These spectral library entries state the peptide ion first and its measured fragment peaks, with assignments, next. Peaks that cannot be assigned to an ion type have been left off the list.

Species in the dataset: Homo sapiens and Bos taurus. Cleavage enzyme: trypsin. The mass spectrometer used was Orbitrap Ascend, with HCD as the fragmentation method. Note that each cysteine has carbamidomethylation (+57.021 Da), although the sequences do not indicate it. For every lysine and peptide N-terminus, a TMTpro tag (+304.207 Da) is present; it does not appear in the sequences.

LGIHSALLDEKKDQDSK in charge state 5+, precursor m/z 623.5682
1. 305.210: 145 "tag ion"
2. 363.232: 542 "b4++"
3. 397.736: 198 "b5-H2O++"
4. 406.746: 417 "b5++"
5. 418.291: 151 "b1"
6. 433.258: 348 "b6-H2O++"
7. 442.260: 258 "b6++"
8. 451.307: 233 "y1"
9. 475.314: 517 "b2"
10. 498.799: 203 "b7++"
11. 538.342: 230 "y2"
12. 560.395: 239 "a3"
13. 588.399: 999 "b3"
14. 619.953: 668 "parent-H2O^5"
15. 620.161: 828 "parent-NH3^5"
16. 620.364: 667 "parent-NH3^5 M+1"
17. 620.567: 448 "parent-NH3^5 M+2"
18. 630.698: 194 "y8+++"
19. 669.035: 253 "y9+++"
20. 706.736: 503 "y10+++"
21. 744.425: 316 "y11+++"
22. 768.105: 294 "y12+++"
23. 768.440: 462 "y12+++ M+1"
24. 781.427: 183 "y4"
25. 797.112: 933 "y13+++"
Confidence: 99%

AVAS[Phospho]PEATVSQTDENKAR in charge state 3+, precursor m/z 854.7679
1. 175.118: 88 "y1"
2. 305.212: 101 "tag ion"
3. 348.253: 45 "a1"
4. 376.248: 226 "b1"
5. 461.272: 106 "y5++"
6. 475.316: 140 "b2"
7. 546.352: 41 "b3"
8. 615.373: 265 "b4-H3PO4"
9. 676.853: 46 "y9++"
10. 776.915: 42 "y11++"
11. 812.428: 68 "y12++"
12. 822.109: 999 "parent-H3PO4+++"
13. 848.763: 82 "parent-H2O+++"
14. 921.535: 50 "y5"
15. 925.474: 311 "y14++"
16. 959.988: 54 "y15-H3PO4++"
17. 995.501: 62 "y16-H3PO4++"
18. 1137.601: 68 "y7"
19. 1145.598: 57 "b17-H3PO4++"
20. 1352.694: 112 "y9"
21. 1451.771: 57 "y10"
22. 1552.825: 61 "y11"
23. 1849.948: 39 "y14"
Confidence: 99%

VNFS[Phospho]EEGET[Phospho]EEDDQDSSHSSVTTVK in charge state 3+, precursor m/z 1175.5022
1. 305.212: 143 "tag ion"
2. 404.279: 258 "b1"
3. 451.316: 428 "y1"
4. 518.319: 80 "b2"
5. 550.382: 157 "y2"
6. 581.837: 52 "y8++"
7. 651.429: 146 "y3"
8. 665.386: 130 "b3"
9. 668.869: 89 "y10++"
10. 734.409: 78 "b4-H3PO4"
11. 752.477: 257 "y4"
12. 790.404: 88 "y12++"
13. 851.544: 94 "y5"
14. 863.451: 84 "b5-H3PO4"
15. 905.435: 57 "y14++"
16. 938.580: 189 "y6"
17. 969.961: 72 "y15++"
18. 992.489: 102 "b6-H3PO4"
19. 1025.601: 241 "y7"
20. 1034.474: 77 "y16++"
21. 1075.997: 65 "y17-H3PO4++"
22. 1142.839: 999 "parent-H3PO4+++"
23. 1169.030: 69 "y19-H3PO4++"
24. 1169.510: 71 "parent-H2O+++"
25. 1178.552: 62 "b8-H3PO4"
Confidence: 98%

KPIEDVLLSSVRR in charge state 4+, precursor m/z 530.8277
1. 175.118: 999 "y1"
2. 305.212: 290 "tag ion"
3. 369.256: 651 "b1++"
4. 465.296: 797 "y8++"
5. 474.333: 234 "b3++"
6. 517.321: 270 "y4"
7. 587.318: 288 "y5-NH3"
8. 604.351: 474 "y5"
9. 692.398: 427 "y12++"
10. 692.894: 466 "y12++ M+1"
Confidence: 99%